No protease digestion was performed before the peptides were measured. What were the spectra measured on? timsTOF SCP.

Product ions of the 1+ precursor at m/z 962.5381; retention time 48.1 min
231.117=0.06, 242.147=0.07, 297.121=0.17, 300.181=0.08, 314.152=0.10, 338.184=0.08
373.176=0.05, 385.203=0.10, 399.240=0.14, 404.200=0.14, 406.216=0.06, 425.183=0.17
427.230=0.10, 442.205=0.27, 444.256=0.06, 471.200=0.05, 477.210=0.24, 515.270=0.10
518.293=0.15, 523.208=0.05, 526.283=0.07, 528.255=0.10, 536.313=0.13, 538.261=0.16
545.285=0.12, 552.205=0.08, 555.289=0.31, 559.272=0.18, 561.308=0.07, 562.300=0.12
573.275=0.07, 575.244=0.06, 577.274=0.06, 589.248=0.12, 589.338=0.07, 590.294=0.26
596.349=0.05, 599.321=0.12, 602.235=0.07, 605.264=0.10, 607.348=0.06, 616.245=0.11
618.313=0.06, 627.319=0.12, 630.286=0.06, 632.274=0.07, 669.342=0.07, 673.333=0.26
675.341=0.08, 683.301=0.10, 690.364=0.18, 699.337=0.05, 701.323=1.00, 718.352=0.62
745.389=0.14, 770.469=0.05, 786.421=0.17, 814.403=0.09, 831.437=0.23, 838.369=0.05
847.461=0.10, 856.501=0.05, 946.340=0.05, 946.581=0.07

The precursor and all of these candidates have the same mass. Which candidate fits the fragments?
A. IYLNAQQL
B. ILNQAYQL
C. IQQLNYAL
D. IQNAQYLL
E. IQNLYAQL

Option D: IQNAQYLL. b and y ions matched in the spectrum: 1 for A, 1 for B, 2 for C, 7 for D and 3 for E.

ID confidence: high
Interpreted peaks: 242.147 b2, 399.240 a4, 427.230 b4, 442.205 int. QNAQ, 477.210 int. NAQY, 518.293 y4-H2O, 536.313 y4, 538.261 b5-NH3, 555.289 b5, 607.348 y5, 690.364 a6, 701.323 b6-NH3, 718.352 b6, 814.403 b7-NH3, 831.437 b7